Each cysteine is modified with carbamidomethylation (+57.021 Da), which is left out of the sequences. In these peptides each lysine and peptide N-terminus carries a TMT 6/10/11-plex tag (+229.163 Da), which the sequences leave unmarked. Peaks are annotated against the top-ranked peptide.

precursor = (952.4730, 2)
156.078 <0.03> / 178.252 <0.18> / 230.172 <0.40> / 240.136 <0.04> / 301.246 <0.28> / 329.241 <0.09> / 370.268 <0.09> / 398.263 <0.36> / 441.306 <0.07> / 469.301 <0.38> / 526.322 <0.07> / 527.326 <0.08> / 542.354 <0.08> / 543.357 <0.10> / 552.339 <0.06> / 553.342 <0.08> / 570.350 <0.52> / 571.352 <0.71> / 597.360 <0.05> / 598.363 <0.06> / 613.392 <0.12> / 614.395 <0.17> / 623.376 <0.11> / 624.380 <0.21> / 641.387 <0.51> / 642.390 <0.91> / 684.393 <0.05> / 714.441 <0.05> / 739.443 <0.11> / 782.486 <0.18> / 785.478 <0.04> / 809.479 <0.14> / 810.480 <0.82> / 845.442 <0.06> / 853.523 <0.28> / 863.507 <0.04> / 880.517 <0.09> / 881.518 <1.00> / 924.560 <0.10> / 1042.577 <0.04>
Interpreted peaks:
156.08 → y1 +H
714.44 → b5
785.48 → b6 +A
1042.58 → b8 +QE
526.32 → b3-H2O
597.36 → b4-H2O
230.17 → intact tag
Rank 1: ISNAVAQEM(+15.99)IQNM(+15.99)GH (good, 90%)
PTMs: oxidation on M9 and oxidation on M13
Monoisotopic mass: 1902.9131 Da
Precursor error: +9.6 ppm
Matched intensity: 8%
Organism: Desulfitobacterium hafniense
Observed mass: 1902.931 Da
Order not fixed by the main ion series: I1-V5, Q7-E8, M9-G14

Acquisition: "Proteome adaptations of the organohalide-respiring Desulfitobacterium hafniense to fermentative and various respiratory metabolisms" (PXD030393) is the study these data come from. The biological material was derived from Desulfitobacterium hafniense DCB-2. Recorded for this sample: strain: DCB-2; material: cells; extract: OFF-Gel peptide fraction; fraction: 05. The sample was digested using trypsin. Setup: Orbitrap Fusion Lumos, HCD.